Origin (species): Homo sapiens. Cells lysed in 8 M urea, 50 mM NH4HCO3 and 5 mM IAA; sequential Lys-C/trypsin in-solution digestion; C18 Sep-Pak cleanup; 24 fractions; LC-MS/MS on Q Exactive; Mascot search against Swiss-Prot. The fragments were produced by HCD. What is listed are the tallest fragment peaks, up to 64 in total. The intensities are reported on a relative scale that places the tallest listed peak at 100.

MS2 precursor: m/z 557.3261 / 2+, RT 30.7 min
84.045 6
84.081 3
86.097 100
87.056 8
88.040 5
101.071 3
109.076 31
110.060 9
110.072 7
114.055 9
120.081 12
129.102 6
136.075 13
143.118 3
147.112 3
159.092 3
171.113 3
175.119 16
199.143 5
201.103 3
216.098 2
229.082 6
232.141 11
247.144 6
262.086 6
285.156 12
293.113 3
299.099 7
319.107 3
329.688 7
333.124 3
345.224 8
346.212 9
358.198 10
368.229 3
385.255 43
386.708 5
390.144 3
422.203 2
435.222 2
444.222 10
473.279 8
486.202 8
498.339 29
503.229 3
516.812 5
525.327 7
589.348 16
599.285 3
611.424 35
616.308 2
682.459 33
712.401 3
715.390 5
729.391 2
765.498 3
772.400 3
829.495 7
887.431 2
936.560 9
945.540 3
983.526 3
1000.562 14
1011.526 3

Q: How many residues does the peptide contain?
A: Residue count: 10.

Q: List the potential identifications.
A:
#1 IGNM[+15.9949]ALLPIR	confident, 99%

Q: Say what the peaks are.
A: immonium L/I at 86.097; immonium N at 87.056; a_2 at 143.118; b_2 at 171.113; y_1 at 175.119; int(NM[+15.9949]) at 262.086; b_3 at 285.156; int(GNM[+15.9949]) at 319.107; int(NM[+15.9949]A) at 333.124; y_3-NH3 at 368.229; y_3 at 385.255; int(GNM[+15.9949]A) at 390.144; b_5-NH3 at 486.202; y_4 at 498.339; b_5 at 503.229; precursor-CH4SO 2+ at 525.327; b_6-NH3 at 599.285; y_5 at 611.424; b_6 at 616.308; y_6 at 682.459; b_7 at 729.391; y_7-CH4SO at 765.498; y_7 at 829.495; y_9-CH4SO at 936.560; y_9-NH3 at 983.526; y_9 at 1000.562

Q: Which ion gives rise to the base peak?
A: m/z 86.097, ion immonium L/I, the immonium ion of leucine or isoleucine.

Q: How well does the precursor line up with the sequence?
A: Error in ppm: 0.0 (calculated m/z 557.3261).

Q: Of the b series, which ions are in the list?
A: b2, b3, b5, b6 and b7.